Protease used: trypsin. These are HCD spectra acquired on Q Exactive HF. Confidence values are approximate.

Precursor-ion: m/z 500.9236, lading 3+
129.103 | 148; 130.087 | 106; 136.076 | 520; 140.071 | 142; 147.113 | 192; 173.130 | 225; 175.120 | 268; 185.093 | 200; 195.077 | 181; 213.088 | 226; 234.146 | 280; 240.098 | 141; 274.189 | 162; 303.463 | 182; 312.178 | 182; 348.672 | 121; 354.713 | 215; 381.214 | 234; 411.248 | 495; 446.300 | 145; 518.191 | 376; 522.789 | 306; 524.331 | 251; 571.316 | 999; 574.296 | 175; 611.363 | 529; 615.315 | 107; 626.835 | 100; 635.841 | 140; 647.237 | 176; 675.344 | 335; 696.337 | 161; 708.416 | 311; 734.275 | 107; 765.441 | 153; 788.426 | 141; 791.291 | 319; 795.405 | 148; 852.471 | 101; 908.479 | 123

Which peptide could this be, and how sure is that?
* ETEPPRETDVLSK (prob. 0.99)

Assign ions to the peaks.
y1-H2O at 129.103, y1-NH3 at 130.087, y1 at 147.113, b2-H2O at 213.088, y2 at 234.146, y10+++ at 381.214, y4 at 446.300, y9++ at 522.789, y10++ at 571.316, y11-H2O++ at 626.835, y11++ at 635.841, int(PPRETD) at 696.337